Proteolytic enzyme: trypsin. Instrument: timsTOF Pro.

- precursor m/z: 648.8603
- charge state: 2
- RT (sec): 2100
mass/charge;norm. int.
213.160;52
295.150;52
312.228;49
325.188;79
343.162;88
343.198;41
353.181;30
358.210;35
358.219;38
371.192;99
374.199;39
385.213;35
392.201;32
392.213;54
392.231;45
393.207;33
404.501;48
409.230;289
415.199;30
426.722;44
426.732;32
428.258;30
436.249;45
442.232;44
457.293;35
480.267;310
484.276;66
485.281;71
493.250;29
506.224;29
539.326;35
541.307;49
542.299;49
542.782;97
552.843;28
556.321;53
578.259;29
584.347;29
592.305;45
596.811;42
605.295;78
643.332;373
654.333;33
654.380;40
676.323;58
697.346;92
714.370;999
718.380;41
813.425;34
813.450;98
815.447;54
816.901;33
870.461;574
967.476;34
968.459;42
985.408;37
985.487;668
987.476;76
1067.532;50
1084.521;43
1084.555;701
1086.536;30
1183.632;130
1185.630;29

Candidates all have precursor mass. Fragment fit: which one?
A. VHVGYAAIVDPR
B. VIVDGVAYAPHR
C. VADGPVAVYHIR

Answer: B

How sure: 0.98
Assignments:
- y3, 409.230
- y4, 480.267
- y5, 643.332
- y6, 714.370
- y8, 870.461
- y9, 985.487
- y9 2+, 493.250
- y10, 1084.555
- y10 2+, 542.782
- b2, 213.160
- b3, 312.228
- b5, 484.276
- b7, 654.380
- y2-NH3, 295.150
- y3-NH3, 392.201
- y6-NH3, 697.346
- y9-H2O, 967.476
- y9-NH3, 968.459
- y10-NH3, 1067.532
- int. DGVA, 343.162
- int. VDGV, 371.192